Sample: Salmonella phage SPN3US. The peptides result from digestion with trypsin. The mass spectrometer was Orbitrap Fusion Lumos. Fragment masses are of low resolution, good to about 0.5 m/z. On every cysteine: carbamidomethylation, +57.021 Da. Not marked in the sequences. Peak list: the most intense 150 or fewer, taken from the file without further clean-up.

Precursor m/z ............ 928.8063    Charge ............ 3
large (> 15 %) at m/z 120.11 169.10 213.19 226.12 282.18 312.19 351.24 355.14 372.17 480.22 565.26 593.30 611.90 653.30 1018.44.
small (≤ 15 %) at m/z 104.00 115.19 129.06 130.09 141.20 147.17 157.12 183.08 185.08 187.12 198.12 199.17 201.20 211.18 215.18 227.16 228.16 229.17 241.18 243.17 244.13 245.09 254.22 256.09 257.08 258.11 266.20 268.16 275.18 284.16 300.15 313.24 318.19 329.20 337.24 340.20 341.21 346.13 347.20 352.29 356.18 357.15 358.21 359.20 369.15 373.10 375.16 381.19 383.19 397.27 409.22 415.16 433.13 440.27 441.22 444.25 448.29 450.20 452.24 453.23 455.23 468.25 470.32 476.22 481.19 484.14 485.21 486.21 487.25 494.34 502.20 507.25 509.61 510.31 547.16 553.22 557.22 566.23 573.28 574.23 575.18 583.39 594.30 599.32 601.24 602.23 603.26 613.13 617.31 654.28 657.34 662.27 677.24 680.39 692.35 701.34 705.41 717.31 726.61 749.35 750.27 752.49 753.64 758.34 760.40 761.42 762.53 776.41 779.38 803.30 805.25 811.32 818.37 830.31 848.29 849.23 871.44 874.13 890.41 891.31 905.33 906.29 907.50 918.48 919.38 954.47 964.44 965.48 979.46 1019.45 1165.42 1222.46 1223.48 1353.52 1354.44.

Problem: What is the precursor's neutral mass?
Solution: Subtract 1.00728 from the m/z and multiply the result by 3: 2783.397 Da.

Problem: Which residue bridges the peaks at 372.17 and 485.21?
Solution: The match is leucine or isoleucine (L/I): gap 113.04, residue mass 113.08.

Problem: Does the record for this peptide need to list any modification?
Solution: Yes. Mods: oxidation on M1.

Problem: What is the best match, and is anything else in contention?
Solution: M[+15.9949]PLEDFVGLFGMPALSVPDVPALPQQ, 0.99

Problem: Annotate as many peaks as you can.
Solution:
M immonium	104.00
F immonium	120.11
y1	147.17
b2	245.09
y2	275.18
y3-NH3	355.14
b3	358.21
y3	372.17
y3 iso1	373.10
y4	485.21
b4	487.25
b10++	583.39
b11++	611.90
y6	653.30
y6 iso1	654.28
b6	749.35
b14++	761.42
b7-H2O	830.31
b7	848.29
b7 iso1	849.23
b8	905.33
b8 iso1	906.29
y9	964.44
y9 iso1	965.48
b9	1018.44
b9 iso1	1019.45
b10	1165.42
b11	1222.46
b11 iso1	1223.48
b12	1353.52
b12 iso1	1354.44